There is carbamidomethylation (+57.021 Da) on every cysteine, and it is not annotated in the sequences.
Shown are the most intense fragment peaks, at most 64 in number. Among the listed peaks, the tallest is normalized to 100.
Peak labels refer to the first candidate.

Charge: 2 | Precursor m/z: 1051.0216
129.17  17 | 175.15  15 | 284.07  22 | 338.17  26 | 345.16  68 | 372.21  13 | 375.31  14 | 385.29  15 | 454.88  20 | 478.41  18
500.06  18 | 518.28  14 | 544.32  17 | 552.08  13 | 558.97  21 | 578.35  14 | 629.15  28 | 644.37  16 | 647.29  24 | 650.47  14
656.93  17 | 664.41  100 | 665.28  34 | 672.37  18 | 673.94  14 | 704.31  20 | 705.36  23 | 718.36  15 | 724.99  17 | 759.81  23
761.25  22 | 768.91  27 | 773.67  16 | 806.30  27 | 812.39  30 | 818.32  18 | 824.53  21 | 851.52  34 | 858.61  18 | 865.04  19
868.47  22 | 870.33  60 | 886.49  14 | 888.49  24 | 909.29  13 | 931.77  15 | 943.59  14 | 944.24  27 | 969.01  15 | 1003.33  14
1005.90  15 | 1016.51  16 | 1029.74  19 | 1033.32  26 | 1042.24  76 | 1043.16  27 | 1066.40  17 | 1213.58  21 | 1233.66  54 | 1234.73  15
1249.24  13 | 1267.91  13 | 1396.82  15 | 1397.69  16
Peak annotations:
  175.15 y1
  672.37 y6
  888.49 y8
  1016.51 y9
  1233.66 y11
  1396.82 y12
  812.39 y14²⁺
  870.33 y15²⁺
  943.59 y16²⁺
  705.36 b6
  868.47 b7
  1213.58 b10
  851.52 b7-NH3
  345.16 y3 or b3-H2O
  1042.24 p-H2O²⁺
  1234.73 y11 isotope
  1397.69 y12 isotope
Proposed sequence: SKFDNLYGCKESLVDGIR, probability 0.99
Intensity explained: 35%
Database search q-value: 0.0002
Protein: Adenosylhomocysteinase (ahcY, A9VYP7)
Protein positions: 225-242

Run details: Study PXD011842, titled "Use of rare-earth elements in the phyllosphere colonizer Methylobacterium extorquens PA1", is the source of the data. The sample analysed here came from Methylorubrum extorquens PA1. Sample details: strain: PA1; material: bacterial cells. Digest: trypsin. Acquisition details: instrument Orbitrap Fusion, fragmentation HCD. Expect fragment mass errors of up to 0.5 m/z.